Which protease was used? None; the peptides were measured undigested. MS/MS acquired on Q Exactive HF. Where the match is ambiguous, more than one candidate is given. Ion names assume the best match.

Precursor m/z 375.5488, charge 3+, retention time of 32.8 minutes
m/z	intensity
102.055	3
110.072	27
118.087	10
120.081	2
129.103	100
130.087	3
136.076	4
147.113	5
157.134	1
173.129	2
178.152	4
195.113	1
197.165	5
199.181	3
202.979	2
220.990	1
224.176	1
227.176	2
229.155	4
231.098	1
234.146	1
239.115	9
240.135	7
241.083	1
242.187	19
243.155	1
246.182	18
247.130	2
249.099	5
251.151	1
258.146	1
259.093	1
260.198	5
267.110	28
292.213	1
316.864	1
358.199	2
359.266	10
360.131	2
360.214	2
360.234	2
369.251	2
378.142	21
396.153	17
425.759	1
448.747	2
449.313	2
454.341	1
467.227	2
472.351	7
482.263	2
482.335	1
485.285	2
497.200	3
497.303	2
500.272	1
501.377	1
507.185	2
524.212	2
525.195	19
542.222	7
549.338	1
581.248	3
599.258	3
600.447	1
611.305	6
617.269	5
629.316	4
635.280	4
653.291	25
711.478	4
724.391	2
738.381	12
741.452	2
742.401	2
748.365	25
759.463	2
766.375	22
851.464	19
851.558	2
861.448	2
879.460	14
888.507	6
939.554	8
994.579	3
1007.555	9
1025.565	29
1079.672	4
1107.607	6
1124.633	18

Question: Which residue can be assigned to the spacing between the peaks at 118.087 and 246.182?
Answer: The gap comes to 128.095. The residue that fits is lysine (K), residue mass 128.095.

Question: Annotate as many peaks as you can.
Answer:
imm(E) 102.055
imm(H) 110.072
y1+ 118.087
int. IL-CO 199.181
int. IL 227.176
y2-NH3+ 229.155
int. EE-CO 231.098
a2+ 239.115
int. EK-H2O 240.135
int. EE-H2O 241.083
int. KI 242.187
y2+ 246.182
b2-H2O+ 249.099
int. EK 258.146
int. EE 259.093
b2+ 267.110
y5-NH3++ 292.213
y3+ 359.266
b3-H2O+ 378.142
b3+ 396.153
y4-H2O+ 454.341
y4+ 472.351
y8-H2O++ 485.285
a4+ 497.200
int. EEKI 500.272
b4-H2O+ 507.185
b4+ 525.195
y5+ 600.447
b5-H2O+ 635.280
b5+ 653.291
y6-H2O+ 711.478
a6+ 738.381
b6-H2O+ 748.365
b6+ 766.375
a7+ 851.464
b7-H2O+ 861.448
b7+ 879.460
b8+ 1007.555
precursor+ 1124.633

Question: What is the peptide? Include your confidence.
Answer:
#1 HEEEKILKV (99%)